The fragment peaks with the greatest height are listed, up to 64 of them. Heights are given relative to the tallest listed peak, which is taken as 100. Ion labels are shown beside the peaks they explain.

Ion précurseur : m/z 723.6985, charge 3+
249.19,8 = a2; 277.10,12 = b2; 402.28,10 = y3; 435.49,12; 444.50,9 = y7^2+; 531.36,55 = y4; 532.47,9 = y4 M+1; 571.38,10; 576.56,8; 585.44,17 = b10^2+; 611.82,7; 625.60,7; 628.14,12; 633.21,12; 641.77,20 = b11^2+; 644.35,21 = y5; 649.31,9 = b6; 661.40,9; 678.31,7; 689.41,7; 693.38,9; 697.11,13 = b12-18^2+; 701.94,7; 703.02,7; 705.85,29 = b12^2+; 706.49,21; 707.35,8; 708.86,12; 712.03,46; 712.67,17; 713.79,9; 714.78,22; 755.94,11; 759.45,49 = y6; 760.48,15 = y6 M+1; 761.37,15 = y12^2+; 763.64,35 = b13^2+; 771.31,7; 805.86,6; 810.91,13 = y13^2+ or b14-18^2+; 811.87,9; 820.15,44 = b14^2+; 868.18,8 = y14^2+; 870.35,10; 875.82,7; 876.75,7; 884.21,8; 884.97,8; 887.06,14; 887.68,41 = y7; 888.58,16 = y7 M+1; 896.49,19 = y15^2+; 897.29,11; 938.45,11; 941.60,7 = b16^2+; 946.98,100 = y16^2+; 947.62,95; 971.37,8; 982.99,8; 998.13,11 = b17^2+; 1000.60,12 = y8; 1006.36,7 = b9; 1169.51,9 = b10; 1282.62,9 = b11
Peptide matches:
1. YITGDVDKNYLQDIENLR - 0.99
Elemental formula: C95H149N25O33 | Theoretical neutral mass: 2168.0750 Da | Mass error: -0.6 ppm | Explained intensity: 57% | Bonds covered: 13 of 17 | Order not shown by the fragments: Y1-I2, D5-V6, D7-N9

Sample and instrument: Species in the dataset: Bathymodiolus thermophilus and Bathymodiolus azoricus. The sample: material: gill tissue. Enzyme: trypsin. The fragment scans are low resolution (about ±0.5 m/z).